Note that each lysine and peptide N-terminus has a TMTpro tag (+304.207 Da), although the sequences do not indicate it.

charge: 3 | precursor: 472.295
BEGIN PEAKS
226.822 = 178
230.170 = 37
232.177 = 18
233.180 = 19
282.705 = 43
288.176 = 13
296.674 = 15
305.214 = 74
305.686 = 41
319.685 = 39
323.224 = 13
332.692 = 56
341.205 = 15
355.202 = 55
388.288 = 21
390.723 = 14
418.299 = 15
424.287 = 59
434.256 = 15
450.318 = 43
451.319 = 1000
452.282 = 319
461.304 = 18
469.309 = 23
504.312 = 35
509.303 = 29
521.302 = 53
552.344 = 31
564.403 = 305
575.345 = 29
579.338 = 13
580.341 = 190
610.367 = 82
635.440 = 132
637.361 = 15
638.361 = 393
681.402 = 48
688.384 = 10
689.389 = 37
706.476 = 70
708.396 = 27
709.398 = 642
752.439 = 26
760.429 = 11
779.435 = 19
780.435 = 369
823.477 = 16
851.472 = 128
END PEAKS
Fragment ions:
451.319,y1
709.398,b3
638.361,b2
780.435,b4
452.282,b1
564.403,y2
635.440,y3
851.472,b5
610.367,a2
305.214,intact tag
706.476,y4
424.287,a1
681.402,a3
282.705,y2²⁺
752.439,a4
823.477,a5
Top hit: FWAAAIK (prob. 99%)
Mods: only the fixed ones | Matched intensity: 76% | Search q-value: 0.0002 | Source protein: Uncharacterized protein (Bd2436, Q6MKF8) | Location: 369-375 | Observed mass: 1413.863 Da | Order not fixed by the main ion series: none

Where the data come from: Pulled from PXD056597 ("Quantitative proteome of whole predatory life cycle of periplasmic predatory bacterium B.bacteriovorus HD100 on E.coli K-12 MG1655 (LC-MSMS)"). The origin of the sample is Bdellovibrio bacteriovorus HD100. The sample: strain: HD100 and K-12 MG1655; material: cell pellet; genotype: wild type; medium: Ca/HEPES buffer. Digested with trypsin. Instrument = Orbitrap Fusion Lumos.